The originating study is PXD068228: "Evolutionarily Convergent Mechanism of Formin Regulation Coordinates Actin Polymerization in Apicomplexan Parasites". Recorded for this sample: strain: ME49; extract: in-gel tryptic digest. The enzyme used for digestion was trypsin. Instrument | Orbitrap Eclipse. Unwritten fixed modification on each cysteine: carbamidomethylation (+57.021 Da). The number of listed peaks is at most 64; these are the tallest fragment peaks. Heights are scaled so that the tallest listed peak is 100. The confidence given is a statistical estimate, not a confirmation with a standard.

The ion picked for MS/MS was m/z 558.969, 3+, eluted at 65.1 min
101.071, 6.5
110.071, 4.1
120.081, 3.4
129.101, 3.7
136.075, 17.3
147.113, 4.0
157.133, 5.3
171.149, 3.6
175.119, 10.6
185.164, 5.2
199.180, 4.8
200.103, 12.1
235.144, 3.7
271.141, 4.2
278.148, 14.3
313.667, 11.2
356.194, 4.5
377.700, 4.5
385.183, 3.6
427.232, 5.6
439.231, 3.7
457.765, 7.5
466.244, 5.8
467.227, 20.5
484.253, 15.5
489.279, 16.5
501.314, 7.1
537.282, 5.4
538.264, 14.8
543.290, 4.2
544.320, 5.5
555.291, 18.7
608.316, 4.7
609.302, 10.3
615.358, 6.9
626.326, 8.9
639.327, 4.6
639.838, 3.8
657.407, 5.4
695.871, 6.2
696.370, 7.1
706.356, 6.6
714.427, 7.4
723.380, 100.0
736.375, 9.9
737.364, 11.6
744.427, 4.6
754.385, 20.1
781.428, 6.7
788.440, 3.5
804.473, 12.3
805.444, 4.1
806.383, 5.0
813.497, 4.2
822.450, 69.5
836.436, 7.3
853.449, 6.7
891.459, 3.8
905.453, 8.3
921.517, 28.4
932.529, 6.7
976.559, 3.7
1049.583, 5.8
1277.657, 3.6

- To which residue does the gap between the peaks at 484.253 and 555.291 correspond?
  Subtraction gives 71.038, which matches the residue mass of alanine (A) (71.037).

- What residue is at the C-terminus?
  Arginine, symbol R.

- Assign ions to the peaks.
  175.119  y1 +R
489.279  y4 +NSL
723.380  y6 +YA
822.450  y7 +V
921.517  y8 +V
1049.583  y9 +Q
200.103  b2 +QA
271.141  b3 +A
385.183  b4 +N
484.253  b5 +V
555.291  b6 +A
626.326  b7 +A
754.385  b8 +Q
853.449  b9 +V
543.290  y5-NH3
706.356  y6-NH3
466.244  b5-H2O
467.227  b5-NH3
537.282  b6-H2O
538.264  b6-NH3
608.316  b7-H2O
609.302  b7-NH3
736.375  b8-H2O
737.364  b8-NH3
836.436  b9-NH3
101.071  a1
356.194  internal-AANV
136.075  Y immonium

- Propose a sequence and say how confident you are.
  QAANVAAQVVYANSLR (confidence 99%)
Further peaks fit a co-eluting peptide: AIQFILQQR [z=2] - y4 544.320, y5 657.407, y6 804.473, y7 932.529